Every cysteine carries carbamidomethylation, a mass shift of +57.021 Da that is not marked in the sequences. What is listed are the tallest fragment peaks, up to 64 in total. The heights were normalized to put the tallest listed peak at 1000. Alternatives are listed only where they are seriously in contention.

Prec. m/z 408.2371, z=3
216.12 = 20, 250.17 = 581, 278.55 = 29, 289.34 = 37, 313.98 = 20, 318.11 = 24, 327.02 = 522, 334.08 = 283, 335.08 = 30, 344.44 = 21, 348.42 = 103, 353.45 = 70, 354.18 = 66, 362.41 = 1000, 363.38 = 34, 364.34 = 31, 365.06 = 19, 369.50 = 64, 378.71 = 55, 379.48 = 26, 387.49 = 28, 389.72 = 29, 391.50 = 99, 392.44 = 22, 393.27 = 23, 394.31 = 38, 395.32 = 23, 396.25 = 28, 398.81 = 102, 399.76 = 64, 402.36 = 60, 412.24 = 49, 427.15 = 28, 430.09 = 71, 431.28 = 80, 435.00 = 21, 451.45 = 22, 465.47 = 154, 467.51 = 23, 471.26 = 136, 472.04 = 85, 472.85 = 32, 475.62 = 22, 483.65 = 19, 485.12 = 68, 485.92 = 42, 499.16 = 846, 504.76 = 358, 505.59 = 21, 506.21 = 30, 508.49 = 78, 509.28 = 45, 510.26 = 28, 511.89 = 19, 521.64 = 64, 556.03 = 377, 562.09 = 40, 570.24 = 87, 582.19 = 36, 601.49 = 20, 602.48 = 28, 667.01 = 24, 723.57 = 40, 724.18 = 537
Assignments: 499.16 = y4, 250.17 = y4(2+), 570.24 = y5 +A, 334.08 = y6(2+) +P, 485.12 = b4, 556.03 = b5 +A, 327.02 = b6(2+) +P, 724.18 = b7 +A, 362.41 = b7(2+)
Candidates:
  NKLEAPAPINR	firm
Molecular formula: C53H91N17O16 | Precursor mass error: +5.3 ppm | Matched intensity: 61% | Cleavages seen: 4 of 10 | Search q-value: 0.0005 | From protein: Glutamine synthetase (C8U37_111101, A0A2T5IJL2) | Organism: Trichococcus patagoniensis | Residues whose order the peaks leave open: N1-E4, P8-R11

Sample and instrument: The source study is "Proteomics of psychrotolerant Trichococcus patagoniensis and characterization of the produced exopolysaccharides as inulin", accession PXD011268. The sample derives from Trichococcus patagoniensis. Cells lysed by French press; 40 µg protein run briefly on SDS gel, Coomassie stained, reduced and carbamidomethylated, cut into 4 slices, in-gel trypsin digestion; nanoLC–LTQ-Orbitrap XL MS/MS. The sample: strain: DSM 18806T; material: cells; treatment: growth at 0 °C; extract: French press lysate, in-gel tryptic digest; fraction: gel slice c. Protein cleavage by trypsin. The method of fragmentation was CID. Fragment tolerance: 0.5 m/z.